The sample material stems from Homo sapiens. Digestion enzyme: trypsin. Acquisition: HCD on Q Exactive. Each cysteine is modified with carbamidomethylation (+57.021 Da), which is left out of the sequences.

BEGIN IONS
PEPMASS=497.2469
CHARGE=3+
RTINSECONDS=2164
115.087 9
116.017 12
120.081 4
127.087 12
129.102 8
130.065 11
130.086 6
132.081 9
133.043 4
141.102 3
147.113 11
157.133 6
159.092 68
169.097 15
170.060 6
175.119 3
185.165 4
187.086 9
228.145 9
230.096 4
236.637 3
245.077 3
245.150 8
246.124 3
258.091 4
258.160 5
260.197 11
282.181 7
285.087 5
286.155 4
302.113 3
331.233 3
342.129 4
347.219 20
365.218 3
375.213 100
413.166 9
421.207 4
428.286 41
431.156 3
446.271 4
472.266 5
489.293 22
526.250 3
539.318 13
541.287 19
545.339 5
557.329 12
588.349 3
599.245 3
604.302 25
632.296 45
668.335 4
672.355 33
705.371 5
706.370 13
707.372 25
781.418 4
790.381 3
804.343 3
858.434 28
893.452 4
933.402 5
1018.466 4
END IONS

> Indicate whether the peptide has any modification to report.
No, nothing to report.

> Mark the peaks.
y1 (147.113), y2 (260.197), y3 (331.233), y4 (428.286), y5 (557.329), y6 (672.355), y7 (858.434), y8 (1018.466), b2 (228.145), b3 (375.213), b4 (472.266), b4(2+) (236.637), b5 (632.296), b7 (933.402), y1-18 (129.102), y1-17 (130.086), y5-18 (539.318), y7-17(2+) (421.207), a3 (347.219), a5 (604.302), internal PA-28 (141.102), internal PA (169.097), internal PC-28 (230.096), internal DE (245.077), internal PC (258.091), internal PAI (282.181), internal WD (302.113), internal DEP (342.129), internal DEPA (413.166), internal WDE (431.156), immonium F (120.081), immonium C(cam) (133.043), immonium W (159.092)

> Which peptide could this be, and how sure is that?
RAFPCWDEPAIK, very high

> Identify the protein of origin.
Puromycin-sensitive aminopeptidase (NPEPPS, P55786), residues 186 to 197.

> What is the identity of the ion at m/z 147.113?
Identity of m/z 147.113: y1 - the last residue (K), charge 1+.

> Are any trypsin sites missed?
1 (after R1).